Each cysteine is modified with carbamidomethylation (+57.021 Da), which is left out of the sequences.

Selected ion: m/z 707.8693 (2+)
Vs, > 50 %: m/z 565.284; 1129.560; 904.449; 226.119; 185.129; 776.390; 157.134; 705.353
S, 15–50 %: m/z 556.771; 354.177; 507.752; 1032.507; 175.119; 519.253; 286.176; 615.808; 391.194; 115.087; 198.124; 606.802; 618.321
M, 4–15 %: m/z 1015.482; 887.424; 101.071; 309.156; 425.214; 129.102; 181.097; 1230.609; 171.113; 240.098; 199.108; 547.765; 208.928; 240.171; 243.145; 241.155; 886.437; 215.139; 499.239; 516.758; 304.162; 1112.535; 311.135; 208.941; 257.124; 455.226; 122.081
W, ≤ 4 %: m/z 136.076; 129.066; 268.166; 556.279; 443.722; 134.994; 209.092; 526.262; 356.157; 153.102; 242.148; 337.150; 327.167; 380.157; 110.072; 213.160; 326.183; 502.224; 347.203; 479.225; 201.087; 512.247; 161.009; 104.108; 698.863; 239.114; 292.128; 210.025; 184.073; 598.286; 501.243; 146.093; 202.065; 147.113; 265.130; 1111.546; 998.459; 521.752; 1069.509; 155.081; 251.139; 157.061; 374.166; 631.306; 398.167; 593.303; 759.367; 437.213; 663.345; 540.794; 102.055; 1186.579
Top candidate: ALTPQQASVQSER (confidence 99%)
Modified residues: none
Molecular formula: C58H99N19O22
Monoisotopic mass: 1413.7212 Da
Matched intensity: 85%
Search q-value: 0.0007
Assigned peaks:
y10++ 565.284
y10 1129.560
y8 904.449
internal PQ 226.119
b2 185.129
y7 776.390
a2 157.134
y6 705.353
y10-NH3++ 556.771
internal PQQ 354.177
y9-H2O++ 507.752
y9 1032.507
y1 175.119
y4 519.253
b3 286.176
y11++ 615.808
y3 391.194
internal PQ-CO 198.124
y11-H2O++ 606.802
y5 618.321
y9-NH3 1015.482
y8-NH3 887.424
immonium Q 101.071
internal TPQ-H2O 309.156
internal PQQA 425.214
internal TP-H2O 181.097
y11 1230.609
internal TP-CO 171.113
internal TP 199.108
y8-H2O 886.437
internal LT 215.139
y9++ 516.758
y2 304.162
y10-NH3 1112.535
internal QQ 257.124
internal TPQQ 455.226
b3-H2O 268.166
y10-H2O++ 556.279
y8-H2O++ 443.722
internal TPQ 327.167
y4-NH3 502.224
internal PQQAS 512.247
prec-H2O++ 698.863
y4-H2O 501.243
y10-H2O 1111.546
y3-NH3 374.166
y7-NH3 759.367
y12-H2O++ 663.345
immonium E 102.055

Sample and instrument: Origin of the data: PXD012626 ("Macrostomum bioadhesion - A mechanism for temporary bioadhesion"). Material from Macrostomum lignano was analysed. Experimental condition: strain: DV1. Digestion: trypsin. Spectra from Q Exactive, fragmentation method HCD.